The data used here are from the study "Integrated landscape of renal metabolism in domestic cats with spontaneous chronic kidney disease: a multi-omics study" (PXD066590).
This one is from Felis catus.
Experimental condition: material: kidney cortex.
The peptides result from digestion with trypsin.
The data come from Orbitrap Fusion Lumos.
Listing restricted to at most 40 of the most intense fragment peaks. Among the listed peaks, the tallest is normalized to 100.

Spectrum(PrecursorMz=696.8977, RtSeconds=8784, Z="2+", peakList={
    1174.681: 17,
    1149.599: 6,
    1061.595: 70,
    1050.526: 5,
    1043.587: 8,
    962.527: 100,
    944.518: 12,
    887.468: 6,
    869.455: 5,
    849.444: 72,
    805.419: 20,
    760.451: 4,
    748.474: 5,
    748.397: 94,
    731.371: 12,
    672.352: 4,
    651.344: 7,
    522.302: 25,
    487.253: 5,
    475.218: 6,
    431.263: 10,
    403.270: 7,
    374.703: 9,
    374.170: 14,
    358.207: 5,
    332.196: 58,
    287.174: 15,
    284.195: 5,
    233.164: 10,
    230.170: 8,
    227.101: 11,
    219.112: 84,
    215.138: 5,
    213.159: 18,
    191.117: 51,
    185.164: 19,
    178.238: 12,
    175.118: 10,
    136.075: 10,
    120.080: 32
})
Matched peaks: 175.118 -> y1 +R | 522.302 -> y4 +FLS | 651.344 -> y5 +E | 748.397 -> y6 +P | 374.703 -> y6(2+) | 849.444 -> y7 +T | 962.527 -> y8 +L | 1061.595 -> y9 +V | 1174.681 -> y10 +I | 219.112 -> b2 +AF | 332.196 -> b3 +I | 431.263 -> b4 +V | 358.207 -> y3-NH3 | 731.371 -> y6-NH3 | 944.518 -> y8-H2O | 1043.587 -> y9-H2O | 191.117 -> a2 | 403.270 -> a4 | 185.164 -> internal IV-CO | 213.159 -> internal IV | 215.138 -> internal LT | 227.101 -> internal PE | 374.170 -> internal PEF | 475.218 -> internal TPEF | 487.253 -> internal PEFL | 120.080 -> imm(F)
Putative IDs: {"AFIVLTPEFLSR": "confident, 99%"}
Modifications: none; Molecular formula: C67H105N15O17; Mass error: -0.3 ppm; Share of listed intensity explained: 87%; Bond coverage: 8 of 11; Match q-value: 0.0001; Organism: Felis catus; Measured neutral mass: 1391.781 Da